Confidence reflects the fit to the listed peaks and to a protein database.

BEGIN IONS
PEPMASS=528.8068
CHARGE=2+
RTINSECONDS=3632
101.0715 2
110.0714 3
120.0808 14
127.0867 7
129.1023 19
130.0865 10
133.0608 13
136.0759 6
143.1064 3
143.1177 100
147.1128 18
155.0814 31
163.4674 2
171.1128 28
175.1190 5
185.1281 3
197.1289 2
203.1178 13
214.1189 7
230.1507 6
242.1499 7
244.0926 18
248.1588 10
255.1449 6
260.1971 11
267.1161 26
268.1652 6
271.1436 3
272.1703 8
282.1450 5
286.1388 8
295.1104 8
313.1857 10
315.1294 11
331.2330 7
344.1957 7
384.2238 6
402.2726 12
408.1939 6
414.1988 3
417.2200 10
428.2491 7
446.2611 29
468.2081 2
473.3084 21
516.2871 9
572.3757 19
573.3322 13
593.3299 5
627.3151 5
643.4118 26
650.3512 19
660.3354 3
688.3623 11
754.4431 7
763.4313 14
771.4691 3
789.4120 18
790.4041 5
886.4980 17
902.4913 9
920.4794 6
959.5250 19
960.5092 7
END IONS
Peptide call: GIDQAVAAALK - 0.99
Monoisotopic mass: 1055.5975 Da
Explained intensity: 46%
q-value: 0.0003
Neutral mass: 1055.599 Da
Ions assigned: y1 (147.11); y2 (260.20); y3 (331.23); y4 (402.27); y5 (473.31); y6 (572.38); y7 (643.41); y8 (771.47); y9 (886.50); b2 (171.11); b3 (286.14); b4 (414.20); y1-H2O (129.10); y1-NH3 (130.09); y8-NH3 (754.44); b5-NH3 (468.21); a2 (143.12); int. AAA (214.12); int. AVA (242.15); int. AVAA (313.19); int. DQA (315.13); immonium Q (101.07)
Probably co-isolated: M[Oxidation]FLGFPTTK [z=2] - y2 (248.16); b2 (295.11); b3 (408.19); y4 (446.26); y5 (593.33); y6 (650.35); y7 (763.43)

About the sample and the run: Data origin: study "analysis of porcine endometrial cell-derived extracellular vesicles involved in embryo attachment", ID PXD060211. The sample is from Sus scrofa domesticus. The sample: strain: primary endometrial cells; material: extracellular vesicles from cell culture medium; medium: DMEM without fetal bovine serum. Proteolysis was carried out with trypsin. Data acquired on Q Exactive.